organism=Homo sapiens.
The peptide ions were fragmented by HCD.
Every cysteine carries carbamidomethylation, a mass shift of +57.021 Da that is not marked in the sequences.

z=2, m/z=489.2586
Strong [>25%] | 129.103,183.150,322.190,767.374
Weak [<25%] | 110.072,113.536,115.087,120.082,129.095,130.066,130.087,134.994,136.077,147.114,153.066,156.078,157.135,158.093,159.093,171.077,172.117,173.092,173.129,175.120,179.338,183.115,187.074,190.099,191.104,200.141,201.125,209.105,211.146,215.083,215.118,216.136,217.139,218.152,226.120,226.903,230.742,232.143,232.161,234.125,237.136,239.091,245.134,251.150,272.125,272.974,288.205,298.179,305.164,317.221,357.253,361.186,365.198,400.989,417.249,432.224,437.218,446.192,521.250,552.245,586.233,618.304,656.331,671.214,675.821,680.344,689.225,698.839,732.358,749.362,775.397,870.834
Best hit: PISKDDFR
Chance of being right: 99%
PTMs: none; Bond coverage: 6 of 7; From protein: Acetyl-coenzyme A thioesterase (ACOT12, Q8WYK0); Position in protein: 305-312; Organism: Homo sapiens; Observed mass: 976.503 Da
Ions assigned: 175.120 (y(1)) | 322.190 (y(2)) | 437.218 (y(3)) | 552.245 (y(4)) | 680.344 (y(5)) | 767.374 (y(6)) | 211.146 (b(2)) | 298.179 (b(3)) | 656.331 (b(6)) | 158.093 (y(1)-NH3) | 305.164 (y(2)-NH3) | 749.362 (y(6)-H2O) | 432.224 (y(7)-NH3^2) | 183.150 (a(2)) | 173.129 (IS-CO internal) | 183.115 (IS-H2O internal) | 201.125 (IS internal) | 216.136 (SK internal) | 446.192 (SKDD internal) | 120.082 (F immonium)